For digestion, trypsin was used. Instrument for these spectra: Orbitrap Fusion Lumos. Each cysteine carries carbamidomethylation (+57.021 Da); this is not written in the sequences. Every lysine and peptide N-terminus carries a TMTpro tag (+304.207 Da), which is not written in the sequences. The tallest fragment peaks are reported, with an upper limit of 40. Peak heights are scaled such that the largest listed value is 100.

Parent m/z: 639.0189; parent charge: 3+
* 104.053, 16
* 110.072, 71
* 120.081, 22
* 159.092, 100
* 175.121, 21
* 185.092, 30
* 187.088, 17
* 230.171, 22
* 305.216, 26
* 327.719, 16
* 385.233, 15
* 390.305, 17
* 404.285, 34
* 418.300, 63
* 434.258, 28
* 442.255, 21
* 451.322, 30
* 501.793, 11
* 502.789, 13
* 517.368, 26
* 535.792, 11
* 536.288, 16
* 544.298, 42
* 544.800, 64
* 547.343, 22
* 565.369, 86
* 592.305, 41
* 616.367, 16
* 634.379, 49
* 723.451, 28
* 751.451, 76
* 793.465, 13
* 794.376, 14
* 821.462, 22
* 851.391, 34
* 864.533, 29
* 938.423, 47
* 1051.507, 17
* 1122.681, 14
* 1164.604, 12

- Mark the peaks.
  imm(W)	159.092
b2	565.369
b3	751.451
b1	418.300
y9	938.423
y5	592.305
y8	851.391
b4	864.533
a3	723.451
cleaved tag	305.216
imm(F)	120.081
y1	175.121
a1	390.305
y10	1051.507
y7	794.376
y11	1164.604

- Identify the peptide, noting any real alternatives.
  IFWLLSGSDSQTTR (prob. 99%)